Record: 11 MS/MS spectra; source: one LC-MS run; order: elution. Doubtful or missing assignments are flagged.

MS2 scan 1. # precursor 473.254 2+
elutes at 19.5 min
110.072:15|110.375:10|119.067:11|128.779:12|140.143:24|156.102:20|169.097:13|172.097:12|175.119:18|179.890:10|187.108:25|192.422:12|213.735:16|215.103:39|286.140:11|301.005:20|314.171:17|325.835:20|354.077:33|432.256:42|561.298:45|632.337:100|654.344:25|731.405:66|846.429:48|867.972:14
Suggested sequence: VDVAEGK(+72.02)R (highly likely)
Order not shown by the fragments: G6-K7
Peak assignments: 175.12: y_1; 187.11: a_2; 215.10: b_2; 286.14: int DVA; 314.17: b_3; 432.26: y_3; 561.30: y_4; 632.34: y_5; 731.41: y_6; 846.43: y_7

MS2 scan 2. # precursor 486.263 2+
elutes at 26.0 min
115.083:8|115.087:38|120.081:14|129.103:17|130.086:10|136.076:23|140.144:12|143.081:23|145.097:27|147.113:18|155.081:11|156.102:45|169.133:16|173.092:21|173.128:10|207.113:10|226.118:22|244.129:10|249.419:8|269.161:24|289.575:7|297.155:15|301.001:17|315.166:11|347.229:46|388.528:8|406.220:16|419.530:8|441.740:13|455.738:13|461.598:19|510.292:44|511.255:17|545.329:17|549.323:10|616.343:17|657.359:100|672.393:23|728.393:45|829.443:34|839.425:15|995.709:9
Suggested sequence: AATAFYK(+72.02)K (highly likely)
Order not shown by the fragments: none
Peak assignments: 115.09: a_2; 120.08: immonium F; 129.10: y_1-H2O; 130.09: y_1-NH3; 136.08: immonium Y; 143.08: b_2; 145.10: int AT-CO; 147.11: y_1; 155.08: int AT-H2O; 173.09: int AT; 226.12: b_3-H2O; 244.13: b_3; 297.16: b_4-H2O; 315.17: b_4; 347.23: y_2; 406.22: y_6-H2O(2+); 441.74: y_7-H2O(2+); 510.29: y_3; 511.26: int FYK(+72.02); 657.36: y_4; 728.39: y_5; 829.44: y_6

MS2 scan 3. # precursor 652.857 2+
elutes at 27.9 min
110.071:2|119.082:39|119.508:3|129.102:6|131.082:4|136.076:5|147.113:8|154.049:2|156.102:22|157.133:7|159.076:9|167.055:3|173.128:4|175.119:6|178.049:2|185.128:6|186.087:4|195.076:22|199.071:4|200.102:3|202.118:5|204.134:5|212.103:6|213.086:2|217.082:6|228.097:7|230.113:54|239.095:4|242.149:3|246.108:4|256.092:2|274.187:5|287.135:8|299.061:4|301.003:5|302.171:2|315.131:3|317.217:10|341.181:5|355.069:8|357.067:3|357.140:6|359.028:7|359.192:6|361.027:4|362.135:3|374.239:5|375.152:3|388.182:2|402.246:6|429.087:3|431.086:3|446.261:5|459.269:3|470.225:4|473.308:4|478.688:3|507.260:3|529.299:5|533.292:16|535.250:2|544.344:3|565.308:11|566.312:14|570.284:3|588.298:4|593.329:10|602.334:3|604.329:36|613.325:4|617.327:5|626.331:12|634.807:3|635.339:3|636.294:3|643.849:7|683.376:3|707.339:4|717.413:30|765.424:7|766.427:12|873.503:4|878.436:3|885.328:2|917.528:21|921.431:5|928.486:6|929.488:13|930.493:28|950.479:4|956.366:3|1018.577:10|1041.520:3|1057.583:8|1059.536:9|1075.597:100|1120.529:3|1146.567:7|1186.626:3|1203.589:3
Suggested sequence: TQGTK(+72.02)IASEGLK (highly likely)
Order not shown by the fragments: G10-L11
Peak assignments: 129.10: y_1-H2O; 131.08: int GT-CO; 147.11: y_1; 157.13: int IA-CO; 159.08: int GT; 185.13: int IA; 186.09: int QG; 199.07: int SE-H2O; 202.12: a_2; 212.10: b_2-H2O; 213.09: b_2-NH3; 217.08: int SE; 230.11: b_2; 287.14: b_3; 302.17: int TK(+72.02); 317.22: y_3; 341.18: int GTK(+72.02)-H2O; 359.19: int GTK(+72.02); 388.18: b_4; 446.26: y_4; 459.27: y_8(2+); 529.30: y_10-H2O(2+); 533.29: y_5; 570.28: b_5-H2O; 588.30: b_5; 593.33: y_11-H2O(2+); 602.33: y_11(2+); 604.33: y_6; 643.85: precursor-H2O(2+); 683.38: b_6-H2O; 717.41: y_7; 917.53: y_8; 1018.58: y_9; 1057.58: y_10-H2O; 1075.60: y_10; 1186.63: y_11-NH3

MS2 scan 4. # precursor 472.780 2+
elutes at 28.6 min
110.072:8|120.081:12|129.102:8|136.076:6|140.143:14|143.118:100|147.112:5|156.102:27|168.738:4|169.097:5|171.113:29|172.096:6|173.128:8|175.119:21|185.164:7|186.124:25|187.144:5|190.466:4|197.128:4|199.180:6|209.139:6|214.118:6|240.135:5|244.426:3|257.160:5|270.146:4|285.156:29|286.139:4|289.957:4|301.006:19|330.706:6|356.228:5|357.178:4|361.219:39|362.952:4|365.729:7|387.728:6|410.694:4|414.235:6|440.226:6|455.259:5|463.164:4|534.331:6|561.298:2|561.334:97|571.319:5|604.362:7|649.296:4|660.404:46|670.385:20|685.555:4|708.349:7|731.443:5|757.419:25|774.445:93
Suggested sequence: GLNVK(+72.02)SVR (highly likely)
Order not shown by the fragments: G1-L2, S6-V7
Peak assignments: 143.12: a_2; 171.11: b_2; 175.12: y_1; 186.12: int NV-CO; 214.12: int NV; 257.16: a_3; 285.16: b_3; 330.71: y_5(2+); 361.22: y_3; 387.73: y_6(2+); 414.24: int NVK(+72.02); 561.33: y_4; 660.40: y_5; 757.42: y_6-NH3; 774.45: y_6

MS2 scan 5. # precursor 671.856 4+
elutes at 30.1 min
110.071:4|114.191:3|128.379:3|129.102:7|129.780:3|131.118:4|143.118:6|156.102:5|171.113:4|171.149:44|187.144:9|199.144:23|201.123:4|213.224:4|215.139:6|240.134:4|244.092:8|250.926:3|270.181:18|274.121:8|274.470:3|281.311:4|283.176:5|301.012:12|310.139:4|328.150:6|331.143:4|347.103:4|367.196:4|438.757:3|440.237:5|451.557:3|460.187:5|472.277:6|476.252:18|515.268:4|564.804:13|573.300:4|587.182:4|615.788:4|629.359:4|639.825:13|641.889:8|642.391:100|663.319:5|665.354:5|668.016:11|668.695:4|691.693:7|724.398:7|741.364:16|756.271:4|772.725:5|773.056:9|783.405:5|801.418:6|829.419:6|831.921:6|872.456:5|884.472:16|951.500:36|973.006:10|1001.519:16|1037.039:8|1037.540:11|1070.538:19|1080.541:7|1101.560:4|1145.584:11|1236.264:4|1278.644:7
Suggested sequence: VVAVNEAGPGKPSK(+72.02)PTEPITAEHQR (highly likely)
Order not shown by the fragments: P9-K11, S13-K14, P15-T16, P18-I19, T20-E22, H23-R25
Peak assignments: 110.07: immonium H; 143.12: int VA-CO; 171.11: int VA; 171.15: a_2; 187.14: int IT-CO; 199.14: b_2; 215.14: int IT; 244.09: int NE; 270.18: b_3; 283.18: int PGK; 310.14: int PTE-H2O; 328.15: int PTE; 440.24: y_3; 476.25: y_8(2+); 639.83: y_11(2+); 665.35: b_7-H2O; 668.02: y_18(3+); 691.69: y_19(3+); 741.36: y_6; 772.73: y_21(3+); 773.06: y_21(3+) isotope; 783.41: y_13(2+); 829.42: y_23(3+); 831.92: y_14(2+); 951.50: y_8; 973.01: y_17(2+); 1001.52: y_18(2+); 1037.04: y_19(2+); 1037.54: y_19(2+) isotope; 1080.54: y_9; 1101.56: y_20(2+); 1278.64: y_11

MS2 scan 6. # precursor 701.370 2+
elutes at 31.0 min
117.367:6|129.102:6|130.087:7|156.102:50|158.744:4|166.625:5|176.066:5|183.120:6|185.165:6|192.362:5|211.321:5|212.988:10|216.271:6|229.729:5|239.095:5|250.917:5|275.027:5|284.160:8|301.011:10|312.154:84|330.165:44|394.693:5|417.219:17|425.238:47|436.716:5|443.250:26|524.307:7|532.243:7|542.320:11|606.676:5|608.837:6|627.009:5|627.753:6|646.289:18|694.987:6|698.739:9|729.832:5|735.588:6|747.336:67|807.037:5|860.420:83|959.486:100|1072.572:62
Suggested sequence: EK(+72.02)IVITNDQNR (highly likely)
Order not shown by the fragments: E1-K2, Q9-R11
Peak assignments: 312.15: b_2-H2O; 330.17: b_2; 417.22: y_3; 425.24: b_3-H2O; 443.25: b_3; 524.31: b_4-H2O; 532.24: y_4; 542.32: b_4; 646.29: y_5; 747.34: y_6; 860.42: y_7; 959.49: y_8; 1072.57: y_9

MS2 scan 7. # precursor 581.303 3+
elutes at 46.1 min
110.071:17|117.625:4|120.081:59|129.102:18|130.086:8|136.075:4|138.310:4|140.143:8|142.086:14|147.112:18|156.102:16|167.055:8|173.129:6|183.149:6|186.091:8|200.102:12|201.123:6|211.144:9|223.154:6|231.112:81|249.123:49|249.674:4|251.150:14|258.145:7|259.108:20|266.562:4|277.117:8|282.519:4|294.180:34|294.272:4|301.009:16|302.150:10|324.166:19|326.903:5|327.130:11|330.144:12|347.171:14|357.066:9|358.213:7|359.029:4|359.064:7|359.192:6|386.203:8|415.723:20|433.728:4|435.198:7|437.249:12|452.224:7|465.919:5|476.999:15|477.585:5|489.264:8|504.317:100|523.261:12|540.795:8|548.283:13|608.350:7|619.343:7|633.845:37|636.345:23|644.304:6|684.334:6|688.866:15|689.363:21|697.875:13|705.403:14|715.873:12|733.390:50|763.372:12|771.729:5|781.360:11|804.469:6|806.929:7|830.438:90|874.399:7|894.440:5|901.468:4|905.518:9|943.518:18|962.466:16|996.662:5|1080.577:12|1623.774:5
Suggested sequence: EFAQK(+58.01)HLPNDPLFK (more likely than not)
Peak assignments: 110.07: immonium H; 120.08: immonium F; 129.10: y_1-H2O; 130.09: y_1-NH3; 147.11: y_1; 183.15: int LP-CO; 200.10: int AQ; 211.14: int LP; 223.15: int HL-CO; 249.12: a_2; 251.15: int HL; 259.11: b_2-H2O; 277.12: b_2; 294.18: y_2; 324.17: int K(+58.01)H; 327.13: int PND; 330.14: b_3-H2O; 347.17: int FAQ; 358.21: int PLF; 386.20: int AQK(+58.01); 415.72: y_7(2+); 437.25: int K(+58.01)HL; 452.22: int QK(+58.01)H; 489.26: y_12(3+); 504.32: y_4; 523.26: int AQK(+58.01)H; 540.80: y_9(2+); 619.34: y_5; 633.85: y_10(2+); 644.30: b_5-H2O; 684.33: int PNDPLF; 688.87: y_11-H2O(2+); 689.36: y_11-NH3(2+); 697.88: y_11(2+); 733.39: y_6; 781.36: b_6-H2O; 806.93: y_13(2+); 830.44: y_7; 894.44: b_7-H2O; 943.52: y_8; 1080.58: y_9

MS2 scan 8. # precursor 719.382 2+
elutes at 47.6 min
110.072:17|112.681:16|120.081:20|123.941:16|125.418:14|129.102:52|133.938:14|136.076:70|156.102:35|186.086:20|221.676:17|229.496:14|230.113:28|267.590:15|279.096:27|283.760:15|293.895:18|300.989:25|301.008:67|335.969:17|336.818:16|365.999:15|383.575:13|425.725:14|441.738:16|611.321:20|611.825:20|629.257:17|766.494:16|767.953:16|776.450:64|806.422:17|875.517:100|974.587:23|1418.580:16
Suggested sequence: YDANVVSK(+72.02)ALGTK (less likely)
Peak assignments: 129.10: y_1-H2O; 136.08: immonium Y; 279.10: b_2; 776.45: y_7; 875.52: y_8; 974.59: y_9

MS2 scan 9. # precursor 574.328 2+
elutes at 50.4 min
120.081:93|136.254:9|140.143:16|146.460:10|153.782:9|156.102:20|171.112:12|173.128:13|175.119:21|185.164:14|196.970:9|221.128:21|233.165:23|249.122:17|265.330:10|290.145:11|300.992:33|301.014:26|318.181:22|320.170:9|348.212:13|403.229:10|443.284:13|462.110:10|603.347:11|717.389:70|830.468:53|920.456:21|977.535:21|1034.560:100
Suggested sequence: AVFVKHQYR (about even)
Peak assignments: 120.08: immonium F; 171.11: b_2; 175.12: y_1; 318.18: b_3; 320.17: y_2-H2O; 830.47: y_6; 977.54: y_7

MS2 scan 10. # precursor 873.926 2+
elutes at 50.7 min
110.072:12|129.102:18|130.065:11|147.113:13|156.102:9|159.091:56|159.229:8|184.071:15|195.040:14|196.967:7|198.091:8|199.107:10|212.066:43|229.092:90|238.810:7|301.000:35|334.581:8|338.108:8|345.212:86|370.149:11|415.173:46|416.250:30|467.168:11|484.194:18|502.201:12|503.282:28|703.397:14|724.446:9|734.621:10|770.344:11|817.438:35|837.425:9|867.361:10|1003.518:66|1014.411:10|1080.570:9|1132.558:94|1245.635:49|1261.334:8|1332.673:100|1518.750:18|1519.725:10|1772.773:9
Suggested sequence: NNWSIEWNK(+72.02)SAPTK (highly likely)
Order not shown by the fragments: P12-T13
Peak assignments: 129.10: y_1-H2O; 147.11: y_1; 159.09: immonium W; 199.11: int PT; 212.07: b_2-NH3; 229.09: b_2; 345.21: y_3; 415.17: b_3; 416.25: y_4; 484.19: b_4-H2O; 502.20: b_4; 503.28: y_5; 703.40: y_6; 817.44: y_7; 1003.52: y_8; 1132.56: y_9; 1245.64: y_10; 1332.67: y_11; 1518.75: y_12

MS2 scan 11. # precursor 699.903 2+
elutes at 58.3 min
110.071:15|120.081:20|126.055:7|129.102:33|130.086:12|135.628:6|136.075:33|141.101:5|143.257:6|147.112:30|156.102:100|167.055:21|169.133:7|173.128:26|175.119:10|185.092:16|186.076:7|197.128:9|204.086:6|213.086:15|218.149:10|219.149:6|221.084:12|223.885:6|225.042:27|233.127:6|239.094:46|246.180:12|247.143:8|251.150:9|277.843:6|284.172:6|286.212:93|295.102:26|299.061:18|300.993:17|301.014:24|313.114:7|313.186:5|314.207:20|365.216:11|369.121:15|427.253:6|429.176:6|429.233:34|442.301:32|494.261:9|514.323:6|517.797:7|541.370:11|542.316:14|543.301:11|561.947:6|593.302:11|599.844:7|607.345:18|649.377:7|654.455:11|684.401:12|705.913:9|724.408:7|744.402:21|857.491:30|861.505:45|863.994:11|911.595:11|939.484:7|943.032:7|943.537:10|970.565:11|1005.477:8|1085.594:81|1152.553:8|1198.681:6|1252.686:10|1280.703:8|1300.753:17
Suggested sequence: K(+72.02)IDILHLEFAK (highly likely)
Peptide ends: one end was not made by the enzyme; Order not shown by the fragments: none
Peak assignments: 110.07: immonium H; 120.08: immonium F; 129.10: y_1-H2O; 130.09: y_1-NH3; 147.11: y_1; 173.13: a_1; 218.15: y_2; 286.21: a_2; 314.21: b_2; 365.22: y_3; 429.23: b_3; 494.26: y_4; 514.32: a_4; 517.80: b_8(2+); 542.32: b_4; 543.30: y_9(2+); 599.84: y_10(2+); 607.35: y_5; 744.40: y_6; 857.49: y_7; 970.57: y_8; 1085.59: y_9; 1198.68: y_10; 1252.69: b_10

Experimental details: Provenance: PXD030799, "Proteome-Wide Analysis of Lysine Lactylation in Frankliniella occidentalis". This one is from Frankliniella sp. BIOUG14947-G11. Experimental condition: material: whole insect; extract: anti-lactyllysine immunoaffinity enrichment. Peptides were generated by digestion with trypsin. The fragmentation method was HCD, and the measurements were made on Q Exactive HF.